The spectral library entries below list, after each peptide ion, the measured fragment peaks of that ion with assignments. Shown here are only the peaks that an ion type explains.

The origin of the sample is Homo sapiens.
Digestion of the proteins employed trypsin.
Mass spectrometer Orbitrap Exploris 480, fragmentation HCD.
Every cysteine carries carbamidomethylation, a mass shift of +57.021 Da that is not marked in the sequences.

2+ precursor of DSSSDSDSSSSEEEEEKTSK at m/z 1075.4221
129.10 ... 18 (y1-H2O)
175.07 ... 33 (a2)
203.07 ... 35 (b2)
234.15 ... 39 (y2)
272.09 ... 52 (b3-H2O)
290.10 ... 46 (b3)
335.19 ... 53 (y3)
359.12 ... 38 (b4-H2O)
463.29 ... 42 (y4)
474.15 ... 38 (b5-H2O)
492.16 ... 46 (b5)
561.18 ... 24 (b6-H2O)
579.19 ... 33 (b6)
592.33 ... 30 (y5)
721.37 ... 28 (y6)
829.85 ... 25 (y15++)
850.42 ... 31 (y7)
930.88 ... 24 (y17++)
965.39 ... 37 (y18-H2O++)
974.39 ... 43 (y18++)
979.46 ... 47 (y8)
1066.41 ... 60 (p-H2O++)
1108.50 ... 32 (y9)
1195.53 ... 48 (y10)
1282.56 ... 96 (y11)
1369.60 ... 84 (y12)
1456.63 ... 100 (y13)
1571.65 ... 58 (y14)
1658.68 ... 67 (y15)
1773.71 ... 38 (y16)
Confidence in the match: very strong, 99%